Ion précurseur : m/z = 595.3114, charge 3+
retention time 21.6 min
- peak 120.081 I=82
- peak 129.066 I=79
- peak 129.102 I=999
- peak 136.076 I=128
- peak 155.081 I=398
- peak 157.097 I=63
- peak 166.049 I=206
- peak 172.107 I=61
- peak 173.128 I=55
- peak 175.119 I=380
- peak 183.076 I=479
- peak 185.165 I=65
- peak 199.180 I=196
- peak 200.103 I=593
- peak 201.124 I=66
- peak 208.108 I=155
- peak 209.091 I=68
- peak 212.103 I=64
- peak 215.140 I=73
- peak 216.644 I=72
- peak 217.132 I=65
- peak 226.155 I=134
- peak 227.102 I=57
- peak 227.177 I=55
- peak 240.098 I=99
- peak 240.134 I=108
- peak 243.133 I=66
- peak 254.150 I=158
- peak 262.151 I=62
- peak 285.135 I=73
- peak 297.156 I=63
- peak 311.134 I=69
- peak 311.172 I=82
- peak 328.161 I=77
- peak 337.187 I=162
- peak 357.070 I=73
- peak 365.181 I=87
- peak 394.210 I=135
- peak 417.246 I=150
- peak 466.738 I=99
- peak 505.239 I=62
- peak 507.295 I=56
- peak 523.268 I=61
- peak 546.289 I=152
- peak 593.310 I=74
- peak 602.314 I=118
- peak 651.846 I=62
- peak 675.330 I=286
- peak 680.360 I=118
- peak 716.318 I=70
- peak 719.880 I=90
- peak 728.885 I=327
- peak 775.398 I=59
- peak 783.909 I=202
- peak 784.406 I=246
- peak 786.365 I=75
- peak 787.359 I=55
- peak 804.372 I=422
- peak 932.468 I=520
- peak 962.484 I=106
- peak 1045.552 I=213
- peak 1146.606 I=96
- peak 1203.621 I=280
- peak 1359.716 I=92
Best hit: AQQPGVGTIKEEELER 99%
PTMs: none; Chemical formula: C75H126N22O28; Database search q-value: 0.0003
Labelled peaks: 129.102 (int(GV-CO)), 200.103 (b2), 932.468 (y7), 183.076 (b2-NH3), 804.372 (y6), 155.081 (int(PG)), 175.119 (y1), 728.885 (y13 2+), 675.330 (y5), 1203.621 (y10), 784.406 (y14-NH3 2+), 1045.552 (y8), 783.909 (y14-H2O 2+), 254.150 (int(PGV)), 546.289 (y4), 417.246 (y3), 602.314 (y10 2+), 680.360 (y12 2+), 466.738 (y7 2+), 1146.606 (y9), 1359.716 (y12), 719.880 (y13-H2O 2+), 311.172 (int(PGVG)), 328.161 (b3), 786.365 (y6-H2O), 593.310 (y10-H2O 2+), 215.140 (int(TI)), 311.134 (b3-NH3), 243.133 (int(EL)), 157.097 (int(GV)), 651.846 (y11 2+), 172.107 (a2)

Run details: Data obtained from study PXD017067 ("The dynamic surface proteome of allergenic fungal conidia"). Proteins were proteolysed with trypsin. The experiment used Q Exactive as its mass spectrometer.